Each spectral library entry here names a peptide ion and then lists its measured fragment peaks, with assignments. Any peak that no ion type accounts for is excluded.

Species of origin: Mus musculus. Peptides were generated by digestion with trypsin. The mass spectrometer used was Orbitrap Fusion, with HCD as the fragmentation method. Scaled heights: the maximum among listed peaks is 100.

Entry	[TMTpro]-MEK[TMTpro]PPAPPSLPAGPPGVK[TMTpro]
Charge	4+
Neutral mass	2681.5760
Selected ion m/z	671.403
1262.745 : 14.42 <b6>, 1026.627 : 7.34 <y8>, 997.602 : 14.86 <b3>, 858.540 : 9.12 <y6>,
829.487 : 12.26 <b10(2+)+i>, 828.989 : 11.02 <b10(2+)>, 819.982 : 9.96 <b10-18(2+)>, 801.518 : 15.48 <y5>,
772.445 : 17.19 <b9(2+)>, 763.439 : 12.38 <b9-18(2+)>, 704.465 : 59.13 <y4>, 631.877 : 100.00 <b6(2+)>,
622.874 : 2.84 <b6-18(2+)>, 607.412 : 19.65 <y3>, 565.303 : 5.13 <b2>, 550.392 : 7.43 <y2>,
547.833 : 9.05 <b4(2+)>, 547.288 : 3.20 <b2-18>, 513.819 : 9.94 <y8(2+)>, 499.305 : 23.34 <b3(2+)>,
451.321 : 47.05 <y1>, 401.263 : 57.91 <y5(2+)>, 395.229 : 6.57 <int(PPSL)>, 352.736 : 18.65 <y4(2+)>,
305.216 : 5.12 <intact tag>, 282.145 : 7.07 <int(PPS)>, 264.135 : 9.37 <int(PPS-18)>, 254.150 : 4.07 <int(PGV)>,
252.135 : 4.88 <int(GPP)>, 226.119 : 14.15 <int(PAG)>, 195.112 : 4.43 <int(PP)>, 169.098 : 6.71 <int(PA)>,
155.082 : 14.39 <int(GP)>, 141.103 : 6.13 <int(PA-28)>
//
Confidence in the match: very strong

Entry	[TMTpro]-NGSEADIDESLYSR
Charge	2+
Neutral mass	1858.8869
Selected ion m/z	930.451
1441.645 : 20.31 <y13>, 1297.599 : 8.46 <y11>, 1168.545 : 21.94 <y10>, 1106.528 : 26.43 <b8>,
1097.507 : 20.25 <y9>, 991.494 : 13.84 <b7>, 982.484 : 88.48 <y8>, 921.939 : 37.49 <precursor-17(2+)>,
921.445 : 22.94 <precursor-18(2+)>, 878.418 : 51.02 <b6>, 869.401 : 11.66 <y7>, 754.373 : 100.00 <y6>,
692.356 : 21.90 <b4>, 625.331 : 32.97 <y5>, 425.214 : 11.81 <y3>, 419.258 : 25.79 <b1>,
408.187 : 12.89 <y3-17>, 229.118 : 7.41 <int(DI)>, 175.119 : 26.88 <y1>, 136.076 : 14.06 <Imm-Y>
//
Confidence in the match: very strong

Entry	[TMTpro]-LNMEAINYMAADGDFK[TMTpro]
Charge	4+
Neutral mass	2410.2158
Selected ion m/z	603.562
1090.590 : 16.43 <b7>, 1027.542 : 7.32 <y7>, 976.549 : 16.44 <b6>, 956.507 : 3.46 <y6>,
885.467 : 8.04 <y5>, 863.464 : 83.45 <b5>, 846.440 : 4.26 <b5-17>, 845.451 : 4.05 <b5-18>,
835.468 : 5.16 <a5>, 792.427 : 47.56 <b4>, 775.397 : 3.35 <b4-17>, 770.439 : 11.85 <y4>,
764.433 : 3.23 <a4>, 752.425 : 3.21 <y4-18>, 713.418 : 5.15 <y3>, 663.384 : 38.13 <b3>,
635.390 : 7.64 <a3>, 598.390 : 38.16 <y2>, 532.343 : 60.94 <b2>, 451.322 : 100.00 <y1>,
418.300 : 32.84 <b1>, 409.155 : 7.35 <int(NYM)>, 391.196 : 3.07 <int(INY)>, 390.308 : 4.61 <a1>,
359.120 : 5.04 <int(ADGD)>, 305.215 : 11.57 <intact tag>, 299.698 : 17.19 <y2(2+)>, 299.172 : 7.13 <int(AIN)>,
295.112 : 5.70 <int(YM)>, 288.084 : 7.44 <int(DGD)>, 278.114 : 13.32 <int(NY)>, 274.122 : 5.19 <int(MAA)>,
267.116 : 6.20 <int(YM-28)>, 261.089 : 3.49 <int(ME)>, 250.119 : 15.00 <int(NY-28)>, 228.134 : 11.76 <int(IN)>,
203.086 : 5.56 <int(MA)>, 187.071 : 4.46 <int(AD)>, 185.128 : 3.48 <int(AI)>, 175.090 : 2.87 <int(MA-28)>,
173.056 : 3.06 <int(DG)>, 157.134 : 3.77 <int(AI-28)>, 145.060 : 2.31 <int(DG-28)>, 143.082 : 4.82 <int(AA)>,
136.076 : 24.15 <Imm-Y>, 120.081 : 79.98 <Imm-F>, 104.053 : 20.81 <Imm-M>, 102.055 : 13.22 <Imm-E>
//
Confidence in the match: very strong